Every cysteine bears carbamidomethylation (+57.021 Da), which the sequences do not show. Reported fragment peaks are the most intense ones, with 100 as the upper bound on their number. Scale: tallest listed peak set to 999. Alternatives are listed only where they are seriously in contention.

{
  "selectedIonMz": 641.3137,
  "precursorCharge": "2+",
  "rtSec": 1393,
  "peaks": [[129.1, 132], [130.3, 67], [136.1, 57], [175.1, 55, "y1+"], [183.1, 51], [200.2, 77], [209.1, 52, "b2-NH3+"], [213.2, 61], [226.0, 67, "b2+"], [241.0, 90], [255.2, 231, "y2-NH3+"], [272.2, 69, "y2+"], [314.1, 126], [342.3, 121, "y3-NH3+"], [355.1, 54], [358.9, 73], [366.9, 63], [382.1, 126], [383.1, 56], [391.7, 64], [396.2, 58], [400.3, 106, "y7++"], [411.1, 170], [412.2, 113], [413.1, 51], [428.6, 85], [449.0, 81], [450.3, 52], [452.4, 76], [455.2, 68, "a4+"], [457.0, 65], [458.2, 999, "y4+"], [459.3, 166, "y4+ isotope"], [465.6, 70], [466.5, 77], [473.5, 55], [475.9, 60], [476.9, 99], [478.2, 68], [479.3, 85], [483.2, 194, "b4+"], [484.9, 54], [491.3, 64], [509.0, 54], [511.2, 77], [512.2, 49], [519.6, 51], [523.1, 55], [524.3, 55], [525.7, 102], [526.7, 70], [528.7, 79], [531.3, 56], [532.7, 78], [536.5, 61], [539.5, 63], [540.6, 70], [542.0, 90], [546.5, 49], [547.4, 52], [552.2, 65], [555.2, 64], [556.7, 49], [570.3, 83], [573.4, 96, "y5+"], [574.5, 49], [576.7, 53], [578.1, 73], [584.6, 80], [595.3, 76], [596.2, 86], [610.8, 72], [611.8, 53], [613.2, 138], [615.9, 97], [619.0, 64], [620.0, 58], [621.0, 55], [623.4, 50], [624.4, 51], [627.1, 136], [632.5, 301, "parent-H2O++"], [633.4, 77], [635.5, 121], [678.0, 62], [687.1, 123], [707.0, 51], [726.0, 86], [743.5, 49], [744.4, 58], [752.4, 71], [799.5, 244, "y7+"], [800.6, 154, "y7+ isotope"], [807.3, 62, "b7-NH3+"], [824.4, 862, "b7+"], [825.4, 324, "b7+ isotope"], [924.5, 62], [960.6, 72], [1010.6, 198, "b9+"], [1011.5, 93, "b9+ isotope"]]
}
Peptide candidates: {"[-17.0265]-QNTRPEDVSPR": "99%"}
Modifications: cyclisation to pyroglutamate on the N-terminus | Molecular formula: C52H84N18O20 | Error: +1.5 ppm | Share of listed intensity explained: 43% | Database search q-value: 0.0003 | Order not shown by the fragments: Q1-N2, T3-R4, P5-E6, V8-S9

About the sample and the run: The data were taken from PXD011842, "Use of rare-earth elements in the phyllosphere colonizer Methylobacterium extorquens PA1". The material is from Methylorubrum extorquens PA1. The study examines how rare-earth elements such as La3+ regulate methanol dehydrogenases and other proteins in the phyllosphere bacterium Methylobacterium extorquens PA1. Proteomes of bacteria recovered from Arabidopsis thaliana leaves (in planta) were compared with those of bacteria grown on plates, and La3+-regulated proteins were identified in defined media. Recorded for this sample: strain: PA1; material: bacterial cells. The protease here was trypsin. MS2 spectra: HCD, acquired on Orbitrap Fusion. MS2 resolution: low (0.5 m/z tolerance).